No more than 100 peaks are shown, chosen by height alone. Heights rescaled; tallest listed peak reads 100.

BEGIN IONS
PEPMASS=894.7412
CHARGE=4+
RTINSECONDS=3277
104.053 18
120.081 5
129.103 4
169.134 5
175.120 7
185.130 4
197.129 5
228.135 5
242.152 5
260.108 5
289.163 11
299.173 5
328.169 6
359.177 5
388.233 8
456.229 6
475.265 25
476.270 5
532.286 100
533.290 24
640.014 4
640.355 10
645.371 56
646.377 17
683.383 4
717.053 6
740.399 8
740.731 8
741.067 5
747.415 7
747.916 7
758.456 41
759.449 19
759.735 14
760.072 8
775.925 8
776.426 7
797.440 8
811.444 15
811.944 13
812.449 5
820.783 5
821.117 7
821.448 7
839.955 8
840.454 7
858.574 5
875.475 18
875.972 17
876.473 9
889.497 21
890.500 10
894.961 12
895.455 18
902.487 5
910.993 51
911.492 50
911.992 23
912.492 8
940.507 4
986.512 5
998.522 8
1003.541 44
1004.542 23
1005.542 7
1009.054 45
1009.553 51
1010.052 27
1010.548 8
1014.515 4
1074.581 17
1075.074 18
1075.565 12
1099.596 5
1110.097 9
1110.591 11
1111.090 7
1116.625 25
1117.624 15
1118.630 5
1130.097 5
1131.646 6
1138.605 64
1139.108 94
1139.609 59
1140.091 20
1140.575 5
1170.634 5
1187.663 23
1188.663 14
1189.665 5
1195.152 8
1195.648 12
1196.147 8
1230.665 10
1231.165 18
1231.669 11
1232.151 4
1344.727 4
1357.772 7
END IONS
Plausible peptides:
* AKHPLVIVGSEFSQGAGAAPVMAGIALNMLLGSVNR: almost certain
Mods: none | Formula: C158H263N45O45S2 | Theoretical neutral mass: 3574.9116 Da | Share of listed intensity explained: 88% | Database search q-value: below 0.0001 | Protein match: Menaquinone reductase, molybdopterin-binding-like subunit (qrcB, Q72E84) | Neutral mass: 3574.936 Da | Order taken from the database: A1-S13
Peaks accounted for:
| m/z | ion |
|---|---|
| 104.053 | imm. M |
| 120.081 | imm. F |
| 169.134 | int. PV-CO |
| 175.120 | y1 |
| 185.130 | int. IA |
| 197.129 | int. PV |
| 228.135 | int. LN |
| 242.152 | int. AGI |
| 260.108 | int. MAG |
| 289.163 | y2 |
| 299.173 | int. ALN |
| 328.169 | int. PVM |
| 359.177 | int. LNM |
| 388.233 | y3 |
| 456.229 | int. PVMAG |
| 475.265 | y4 |
| 476.270 | y4 isotope |
| 532.286 | y5 |
| 533.290 | y5 isotope |
| 640.014 | b20^3 |
| 645.371 | y6 |
| 646.377 | y6 isotope |
| 683.383 | b13^2 |
| 740.399 | b23^3 |
| 740.731 | b23^3 isotope |
| 741.067 | b23^3 2nd isotope |
| 747.415 | b14^2 |
| 747.916 | b14^2 isotope |
| 758.456 | y7 |
| 775.925 | b15^2 |
| 776.426 | b15^2 isotope |
| 811.444 | b16^2 |
| 811.944 | b16^2 isotope |
| 812.449 | b16^2 2nd isotope |
| 820.783 | b26^3 |
| 821.117 | b26^3 isotope |
| 821.448 | b26^3 2nd isotope |
| 839.955 | b17^2 |
| 840.454 | b17^2 isotope |
| 875.475 | b18^2 |
| 875.972 | b18^2 isotope |
| 876.473 | b18^2 2nd isotope |
| 889.497 | y8 |
| 890.500 | y8 isotope |
| 902.487 | b19-NH3^2 |
| 910.993 | b19^2 |
| 911.492 | b19^2 isotope |
| 911.992 | b19^2 2nd isotope |
| 912.492 | b19^2 3rd isotope |
| 986.512 | y9-NH3 |
| 1003.541 | y9 |
| 1004.542 | y9 isotope |
| 1005.542 | y9 2nd isotope |
| 1009.054 | b21^2 |
| 1009.553 | b21^2 isotope |
| 1010.052 | b21^2 2nd isotope |
| 1010.548 | b21^2 3rd isotope |
| 1074.581 | b22^2 |
| 1075.074 | b22^2 isotope |
| 1099.596 | y10-NH3 |
| 1110.097 | b23^2 |
| 1110.591 | b23^2 isotope |
| 1111.090 | b23^2 2nd isotope |
| 1116.625 | y10 |
| 1117.624 | y10 isotope |
| 1118.630 | y10 2nd isotope |
| 1138.605 | b24^2 |
| 1139.108 | b24^2 isotope |
| 1139.609 | b24^2 2nd isotope |
| 1170.634 | y11-NH3 |
| 1187.663 | y11 |
| 1188.663 | y11 isotope |
| 1189.665 | y11 2nd isotope |
| 1195.152 | b25^2 |
| 1195.648 | b25^2 isotope |
| 1196.147 | b25^2 2nd isotope |
| 1230.665 | b26^2 |
| 1231.165 | b26^2 isotope |
| 1231.669 | b26^2 2nd isotope |
| 1357.772 | y13 |

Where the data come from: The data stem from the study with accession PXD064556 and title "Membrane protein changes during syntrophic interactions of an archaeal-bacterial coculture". Species in the dataset: Nitratidesulfovibrio vulgaris str. Hildenborough and Methanococcus maripaludis S2. Sample conditions: material: whole cells; medium: CCMA medium, anaerobic, 37 °C; time: stationary phase. Digestion: trypsin. Acquired on Orbitrap Exploris 480 with HCD.